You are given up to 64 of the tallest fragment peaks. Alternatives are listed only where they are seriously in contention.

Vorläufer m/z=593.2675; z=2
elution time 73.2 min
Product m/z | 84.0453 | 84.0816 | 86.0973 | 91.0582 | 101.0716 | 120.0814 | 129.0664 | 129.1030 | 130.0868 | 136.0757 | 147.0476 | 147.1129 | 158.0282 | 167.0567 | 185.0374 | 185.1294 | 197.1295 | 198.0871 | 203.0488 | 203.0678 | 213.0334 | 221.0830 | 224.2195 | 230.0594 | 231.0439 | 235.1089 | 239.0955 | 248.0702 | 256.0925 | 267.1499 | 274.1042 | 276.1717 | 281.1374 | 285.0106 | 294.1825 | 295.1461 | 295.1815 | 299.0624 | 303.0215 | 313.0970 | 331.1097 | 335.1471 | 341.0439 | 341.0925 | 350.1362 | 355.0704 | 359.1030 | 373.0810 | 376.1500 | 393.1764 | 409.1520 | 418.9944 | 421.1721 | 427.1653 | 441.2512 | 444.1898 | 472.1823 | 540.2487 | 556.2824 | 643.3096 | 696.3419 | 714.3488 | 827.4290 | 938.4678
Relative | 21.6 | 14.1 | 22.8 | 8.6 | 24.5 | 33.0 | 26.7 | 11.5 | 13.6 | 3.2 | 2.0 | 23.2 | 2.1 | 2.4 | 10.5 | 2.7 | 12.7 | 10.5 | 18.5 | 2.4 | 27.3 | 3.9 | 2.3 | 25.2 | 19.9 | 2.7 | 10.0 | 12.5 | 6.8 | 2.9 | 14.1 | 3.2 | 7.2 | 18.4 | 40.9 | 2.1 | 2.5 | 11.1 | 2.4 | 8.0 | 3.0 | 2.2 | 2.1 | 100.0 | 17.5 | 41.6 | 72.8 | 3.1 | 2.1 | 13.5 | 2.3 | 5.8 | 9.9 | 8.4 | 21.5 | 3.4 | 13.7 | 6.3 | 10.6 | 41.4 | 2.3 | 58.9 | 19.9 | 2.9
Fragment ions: 147.11 [y(1)]; 294.18 [y(2)]; 441.25 [y(3)]; 556.28 [y(4)]; 643.31 [y(5)]; 714.35 [y(6)]; 827.43 [y(7)]; 938.47 [y(8)]; 248.07 [b(2)]; 359.10 [b(3)]; 472.18 [b(4)]; 129.10 [y(1)-H2O]; 130.09 [y(1)-NH3]; 276.17 [y(2)-H2O]; 696.34 [y(6)-H2O]; 230.06 [b(2)-H2O]; 341.09 [b(3)-H2O]; 331.11 [a(3)]; 444.19 [a(4)]; 185.13 [internal LA]; 203.07 [internal SD]; 256.09 [internal ASD-H2O]; 267.15 [internal FF-CO]; 274.10 [internal ASD]; 295.15 [internal FF]; 350.14 [internal SDF]; 421.17 [internal ASDF]; 84.08 [K-NH3 immonium]; 86.10 [L/I immonium]; 120.08 [F immonium]
Candidate peptides:
  C[Carbamidomethyl]SQ[Ammonia-loss]LASDFFK (likely)
Neutral mass: 1184.520 Da

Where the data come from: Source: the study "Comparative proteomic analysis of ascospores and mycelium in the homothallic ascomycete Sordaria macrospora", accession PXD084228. The sample was prepared from Sordaria macrospora. The protease here was trypsin. Mass spectrometer: Q Exactive HF. Fragmentation method: HCD.